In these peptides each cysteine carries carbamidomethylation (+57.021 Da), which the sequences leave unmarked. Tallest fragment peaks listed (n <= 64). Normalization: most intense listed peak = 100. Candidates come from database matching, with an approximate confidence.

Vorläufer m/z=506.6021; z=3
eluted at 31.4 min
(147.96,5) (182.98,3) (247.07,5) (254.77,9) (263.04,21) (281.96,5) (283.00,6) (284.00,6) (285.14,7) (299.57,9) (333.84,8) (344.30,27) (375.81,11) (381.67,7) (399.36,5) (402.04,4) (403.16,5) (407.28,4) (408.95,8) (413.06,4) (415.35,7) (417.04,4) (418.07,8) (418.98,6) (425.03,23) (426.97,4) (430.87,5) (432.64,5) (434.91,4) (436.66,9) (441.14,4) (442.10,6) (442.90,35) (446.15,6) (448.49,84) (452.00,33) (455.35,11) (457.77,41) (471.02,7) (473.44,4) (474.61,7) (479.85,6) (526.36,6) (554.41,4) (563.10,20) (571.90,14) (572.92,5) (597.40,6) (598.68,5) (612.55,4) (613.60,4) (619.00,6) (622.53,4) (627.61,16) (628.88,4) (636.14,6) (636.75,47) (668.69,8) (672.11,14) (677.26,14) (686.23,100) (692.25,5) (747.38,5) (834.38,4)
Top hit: GRLKAASSNKEEVE
Confidence: 99%
Competing matches: -
Modifications: none; Chemical formula: C62H108N20O24; Matched intensity: 43%; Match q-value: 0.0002; From protein: Dihydrofolate reductase (dfr1, P36591); Order not shown by the fragments: G1-K4, K10-E11
Fragment matches:
(147.96,5) [y1] (182.98,3) [?] (247.07,5) [y2] (254.77,9) [?] (263.04,21) [?] (281.96,5) [?] (283.00,6) [?] (284.00,6) [?] (285.14,7) [?] (299.57,9) [b6++] (333.84,8) [?] (344.30,27) [?] (375.81,11) [?] (381.67,7) [?] (399.36,5) [?] (402.04,4) [?] (403.16,5) [?] (407.28,4) [?] (408.95,8) [?] (413.06,4) [?] (415.35,7) [?] (417.04,4) [?] (418.07,8) [?] (418.98,6) [?] (425.03,23) [?] (426.97,4) [?] (430.87,5) [?] (432.64,5) [?] (434.91,4) [?] (436.66,9) [?] (441.14,4) [?] (442.10,6) [?] (442.90,35) [b9++] (446.15,6) [?] (448.49,84) [?] (452.00,33) [?] (455.35,11) [b4] (457.77,41) [b13+++] (471.02,7) [?] (473.44,4) [?] (474.61,7) [?] (479.85,6) [?] (526.36,6) [b5] (554.41,4) [?] (563.10,20) [b11-H2O++] (571.90,14) [b11++] (572.92,5) [?] (597.40,6) [b6] (598.68,5) [?] (612.55,4) [?] (613.60,4) [?] (619.00,6) [?] (622.53,4) [?] (627.61,16) [b12-H2O++] (628.88,4) [?] (636.14,6) [?] (636.75,47) [b12++] (668.69,8) [?] (672.11,14) [?] (677.26,14) [b13-H2O++ or b13-NH3++] (686.23,100) [b13++] (692.25,5) [?] (747.38,5) [y6] (834.38,4) [y7]

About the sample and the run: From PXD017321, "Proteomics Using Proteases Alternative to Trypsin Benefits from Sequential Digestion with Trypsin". Sample source (organism): Schizosaccharomyces pombe OY26. Sample conditions: strain: oy26; material: whole cell lysate; extract: in-gel digest with GluC. Protease for the digest: Glu-C. Data were collected with CID fragmentation on LTQ Orbitrap Elite. Fragment masses are of low resolution, good to about 0.5 m/z.